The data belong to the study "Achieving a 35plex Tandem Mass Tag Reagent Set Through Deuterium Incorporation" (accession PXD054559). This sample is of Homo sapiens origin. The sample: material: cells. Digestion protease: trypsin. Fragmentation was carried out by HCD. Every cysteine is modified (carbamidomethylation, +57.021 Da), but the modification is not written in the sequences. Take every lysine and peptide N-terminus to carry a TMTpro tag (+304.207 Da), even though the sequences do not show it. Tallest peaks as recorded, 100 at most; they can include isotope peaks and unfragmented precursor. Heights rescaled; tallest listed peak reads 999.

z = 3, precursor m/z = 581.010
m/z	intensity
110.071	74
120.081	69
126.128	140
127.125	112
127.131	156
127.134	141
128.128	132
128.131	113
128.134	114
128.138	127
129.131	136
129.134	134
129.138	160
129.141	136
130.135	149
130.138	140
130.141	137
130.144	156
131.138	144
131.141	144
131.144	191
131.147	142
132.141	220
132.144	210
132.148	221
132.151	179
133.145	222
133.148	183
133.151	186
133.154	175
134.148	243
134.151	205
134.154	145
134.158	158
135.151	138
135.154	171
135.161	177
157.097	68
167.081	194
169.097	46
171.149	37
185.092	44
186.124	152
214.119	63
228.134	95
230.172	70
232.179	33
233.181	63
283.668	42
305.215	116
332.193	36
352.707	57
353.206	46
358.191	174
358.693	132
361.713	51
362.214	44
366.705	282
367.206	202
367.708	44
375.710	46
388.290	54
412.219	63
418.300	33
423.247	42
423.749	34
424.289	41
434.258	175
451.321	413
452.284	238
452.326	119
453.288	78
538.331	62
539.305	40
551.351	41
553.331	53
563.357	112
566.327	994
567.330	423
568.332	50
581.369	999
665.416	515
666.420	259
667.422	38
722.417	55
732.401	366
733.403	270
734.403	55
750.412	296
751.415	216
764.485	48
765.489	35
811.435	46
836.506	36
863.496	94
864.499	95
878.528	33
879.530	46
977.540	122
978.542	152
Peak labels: 120.08 imm(F) | 126.13 tag reporter | 127.13 tag reporter | 127.13 tag reporter | 127.13 tag reporter | 128.13 tag reporter | 128.13 tag reporter | 128.13 tag reporter | 128.14 tag reporter | 129.13 tag reporter | 129.13 tag reporter | 129.14 tag reporter | 129.14 tag reporter | 130.14 tag reporter | 130.14 tag reporter | 130.14 tag reporter | 130.14 tag reporter | 131.14 tag reporter | 131.14 tag reporter | 131.14 tag reporter | 131.15 tag reporter | 132.14 tag reporter | 132.14 tag reporter | 132.15 tag reporter | 132.15 tag reporter | 133.15 tag reporter | 133.15 tag reporter | 133.15 tag reporter | 133.15 tag reporter | 134.15 tag reporter | 134.15 tag reporter | 134.15 tag reporter | 134.16 tag reporter | 135.15 tag reporter | 135.15 tag reporter | 135.16 tag reporter | 157.10 internal PS-CO | 167.08 internal PS-H2O | 185.09 internal PS | 186.12 internal NV-CO | 214.12 internal NV | 228.13 internal LN | 305.22 whole tag | 412.22 internal NPSL | 424.29 a1 | 451.32 y1 | 452.28 b1 | 452.33 y1 13C | 453.29 b1 13C | 538.33 a2 | 566.33 b2 | 567.33 b2 13C | 568.33 b2 13C2 | 665.42 y3 | 666.42 y3 13C | 667.42 y3 13C2 | 722.42 a4 | 732.40 b4-H2O | 733.40 b4-H2O 13C | 734.40 b4-H2O 13C2 | 750.41 b4 | 751.42 b4 13C | 764.49 y4 | 765.49 y4 13C | 863.50 b5 | 864.50 b5 13C | 878.53 y5 | 977.54 b6
Peptide candidates:
- FNPSLNVVDK | 0.99
Chemical formula: C67[13C]14H131N15[15N]4O22 | Calculated mass: 1740.0067 Da | Bonds covered: 7 of 9 | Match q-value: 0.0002 | Taxon: Homo sapiens | Order not shown by the fragments: P3-S4, V8-D9